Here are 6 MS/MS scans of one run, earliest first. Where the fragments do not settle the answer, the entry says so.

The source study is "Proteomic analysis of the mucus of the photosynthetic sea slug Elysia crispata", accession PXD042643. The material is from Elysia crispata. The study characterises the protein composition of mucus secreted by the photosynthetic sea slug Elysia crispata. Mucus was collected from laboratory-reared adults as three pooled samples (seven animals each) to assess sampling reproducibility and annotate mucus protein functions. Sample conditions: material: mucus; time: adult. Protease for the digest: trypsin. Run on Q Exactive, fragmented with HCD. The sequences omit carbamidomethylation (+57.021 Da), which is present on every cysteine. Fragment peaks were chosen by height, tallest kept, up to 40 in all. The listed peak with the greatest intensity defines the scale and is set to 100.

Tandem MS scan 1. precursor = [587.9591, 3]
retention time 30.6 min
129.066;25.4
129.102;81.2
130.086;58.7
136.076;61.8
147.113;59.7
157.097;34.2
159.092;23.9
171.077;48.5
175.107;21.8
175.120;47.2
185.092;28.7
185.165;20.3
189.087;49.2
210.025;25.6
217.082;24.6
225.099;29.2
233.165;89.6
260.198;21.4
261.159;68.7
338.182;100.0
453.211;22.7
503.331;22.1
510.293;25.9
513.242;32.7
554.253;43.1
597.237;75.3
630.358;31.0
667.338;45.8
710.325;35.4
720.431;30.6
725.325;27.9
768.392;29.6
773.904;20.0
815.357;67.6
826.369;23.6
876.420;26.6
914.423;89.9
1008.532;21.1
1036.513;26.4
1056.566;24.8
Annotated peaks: {"y1 +K": 147.113, "y2 +I": 260.198, "y4 +YS": 510.293, "y6 +PI": 720.431, "b2 +TD": 217.082, "b8": 826.369, "y1-H2O": 129.102, "y1-NH3": 130.086, "a2": 189.087, "int PSGRD": 513.242, "Y immonium": 136.076}
Proposed peptide: TDPSGRDPDTPIYSIK, probability 90%
Modified residues: none
Formula: C76H120N20O28
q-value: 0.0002
Species: Elysia crispata
Measured neutral mass: 1760.855 Da

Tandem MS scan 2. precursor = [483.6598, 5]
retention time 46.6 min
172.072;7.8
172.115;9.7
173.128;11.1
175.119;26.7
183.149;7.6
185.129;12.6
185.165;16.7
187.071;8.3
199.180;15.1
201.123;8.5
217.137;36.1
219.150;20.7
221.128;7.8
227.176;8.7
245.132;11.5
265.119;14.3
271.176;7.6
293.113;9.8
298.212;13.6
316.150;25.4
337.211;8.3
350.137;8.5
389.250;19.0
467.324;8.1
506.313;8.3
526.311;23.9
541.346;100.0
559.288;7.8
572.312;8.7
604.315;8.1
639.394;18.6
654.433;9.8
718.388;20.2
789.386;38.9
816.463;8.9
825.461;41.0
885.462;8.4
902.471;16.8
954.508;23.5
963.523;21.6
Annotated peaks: {"y1 +R": 175.119, "y3 +TL": 389.250, "y4 +H": 526.311, "y5 +L": 639.394, "y7 +GE": 825.461, "y8 +E": 954.508, "y9²⁺ +Y": 559.288, "y2-NH3": 271.176, "int GEY": 350.137}
Proposed peptide: KKIESLGNQIGEYEGELHTLR, probability 90%
Modified residues: none
Formula: C105H172N30O35
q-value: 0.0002
Species: Elysia crispata
Measured neutral mass: 2413.263 Da

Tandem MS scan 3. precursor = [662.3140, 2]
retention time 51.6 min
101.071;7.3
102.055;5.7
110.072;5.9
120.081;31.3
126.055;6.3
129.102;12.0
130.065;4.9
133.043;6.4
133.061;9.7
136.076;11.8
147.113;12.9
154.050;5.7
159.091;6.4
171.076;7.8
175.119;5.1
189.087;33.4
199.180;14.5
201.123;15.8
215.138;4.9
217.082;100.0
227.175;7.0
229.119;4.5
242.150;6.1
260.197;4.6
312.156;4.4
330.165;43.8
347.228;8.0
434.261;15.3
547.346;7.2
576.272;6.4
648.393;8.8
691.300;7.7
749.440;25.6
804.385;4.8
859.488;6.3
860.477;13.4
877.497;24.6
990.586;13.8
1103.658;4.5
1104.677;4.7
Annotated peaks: {"y1 +R": 175.119, "y5": 576.272, "y6 +D": 691.300, "y7 +I": 804.385, "b2 +DL": 229.119, "a2": 201.123, "E immonium": 102.055, "F immonium": 120.081}
Proposed peptide: DLSGFIDGTENR, probability 90%
Modified residues: none
Formula: C55H86N16O22
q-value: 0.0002
Species: Elysia crispata
Measured neutral mass: 1322.613 Da

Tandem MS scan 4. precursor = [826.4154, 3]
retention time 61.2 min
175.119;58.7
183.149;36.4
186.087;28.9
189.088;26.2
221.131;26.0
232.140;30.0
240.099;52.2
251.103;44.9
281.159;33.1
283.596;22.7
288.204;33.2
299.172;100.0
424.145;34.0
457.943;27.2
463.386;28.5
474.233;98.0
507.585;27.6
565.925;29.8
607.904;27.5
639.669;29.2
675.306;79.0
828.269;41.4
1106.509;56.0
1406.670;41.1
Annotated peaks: {"y1 +R": 175.119, "y4 +PSD": 474.233, "y12": 1406.670, "b2 +QG": 186.087, "b3 +L": 299.172, "b3-H2O": 281.159}
Proposed peptide: QGLLPLTFSNPSDYDKVQPSDR, probability 60%
Measured neutral mass: 2476.224 Da

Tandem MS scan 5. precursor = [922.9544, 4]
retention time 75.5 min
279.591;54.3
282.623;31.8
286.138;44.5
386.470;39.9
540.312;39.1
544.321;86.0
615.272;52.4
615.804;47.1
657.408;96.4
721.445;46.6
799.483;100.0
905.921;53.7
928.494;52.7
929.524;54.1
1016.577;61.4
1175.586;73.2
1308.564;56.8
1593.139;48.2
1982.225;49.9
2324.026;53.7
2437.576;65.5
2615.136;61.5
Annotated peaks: {"y4": 544.321, "y5 +L": 657.408, "y7 +AA": 799.483, "y10 +CSE": 1175.586, "b3 +LGD": 286.138, "b6 +DVD": 615.272}
Proposed peptide: LGDDVDLEQVASETHGHVGADLAALCSEAALQQIR, probability 60%
Measured neutral mass: 3687.788 Da

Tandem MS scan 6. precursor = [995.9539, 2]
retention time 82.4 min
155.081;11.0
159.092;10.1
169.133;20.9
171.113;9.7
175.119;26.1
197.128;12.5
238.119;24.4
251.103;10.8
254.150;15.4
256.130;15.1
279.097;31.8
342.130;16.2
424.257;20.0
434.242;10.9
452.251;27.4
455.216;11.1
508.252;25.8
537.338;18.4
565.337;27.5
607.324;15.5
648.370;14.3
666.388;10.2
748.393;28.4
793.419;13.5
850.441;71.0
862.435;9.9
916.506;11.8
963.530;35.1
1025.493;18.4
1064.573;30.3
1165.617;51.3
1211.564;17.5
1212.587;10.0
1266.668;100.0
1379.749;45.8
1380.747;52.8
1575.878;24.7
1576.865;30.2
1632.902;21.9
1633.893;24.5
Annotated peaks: {"y6": 748.393, "y7 +N": 862.435, "y8 +Y": 1025.493, "y9 +W": 1211.564, "b2 +YD": 279.097, "a2": 251.103, "W immonium": 159.092}
Proposed peptide: YDVSSDLWYNPEDLFK, probability 90%
Modified residues: none
Formula: C93H127N19O30
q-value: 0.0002
Species: Elysia crispata
Measured neutral mass: 1989.893 Da